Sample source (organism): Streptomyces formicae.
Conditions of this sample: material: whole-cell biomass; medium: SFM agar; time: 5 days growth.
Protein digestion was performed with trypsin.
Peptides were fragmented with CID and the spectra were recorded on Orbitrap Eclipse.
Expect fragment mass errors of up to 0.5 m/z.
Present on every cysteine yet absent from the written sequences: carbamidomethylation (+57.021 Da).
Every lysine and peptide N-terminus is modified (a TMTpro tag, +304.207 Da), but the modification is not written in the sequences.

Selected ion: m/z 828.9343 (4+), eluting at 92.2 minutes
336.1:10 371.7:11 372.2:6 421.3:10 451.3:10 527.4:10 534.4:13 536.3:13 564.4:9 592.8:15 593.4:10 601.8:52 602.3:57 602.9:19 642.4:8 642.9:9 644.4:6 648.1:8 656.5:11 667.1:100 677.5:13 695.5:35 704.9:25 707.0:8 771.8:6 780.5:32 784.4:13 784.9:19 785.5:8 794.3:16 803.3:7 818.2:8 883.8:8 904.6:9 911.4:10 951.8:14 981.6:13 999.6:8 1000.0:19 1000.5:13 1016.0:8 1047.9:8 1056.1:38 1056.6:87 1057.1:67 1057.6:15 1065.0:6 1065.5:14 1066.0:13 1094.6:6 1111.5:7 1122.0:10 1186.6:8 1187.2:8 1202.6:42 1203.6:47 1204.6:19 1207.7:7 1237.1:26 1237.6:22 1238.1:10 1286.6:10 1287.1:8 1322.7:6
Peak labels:
644.4 y5
1202.6 y10
601.8 y10^2
951.8 y16^2
1016.0 y17^2 +Q
677.5 y17^3
1065.5 y18^2 +V
1122.0 y19^2 +L
1286.6 y22^2 +VTE
534.4 b3 +SAA
336.1 b4^2 +H
371.7 b5^2 +A
421.3 b6^2 +V
536.3 b8^2 +TE
592.8 b9^2 +L
784.4 b12^2 +VQR
1000.0 b16^2
667.1 b16^3
1056.6 b17^2 +L
Rank 1: SAAHAVTELVQRPFEGLPGECDWVALR (confidence 99%)
PTMs: only the fixed ones
Elemental formula: C141[13C]7H231N39[15N]2O43S
Explained intensity: 39%
Bonds covered: 12 of 26
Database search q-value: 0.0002
Source protein: DUF5926 domain-containing protein (KY5_3971, A0A291QBA8)
Protein's organism: Streptomyces formicae
Observed mass: 3311.708 Da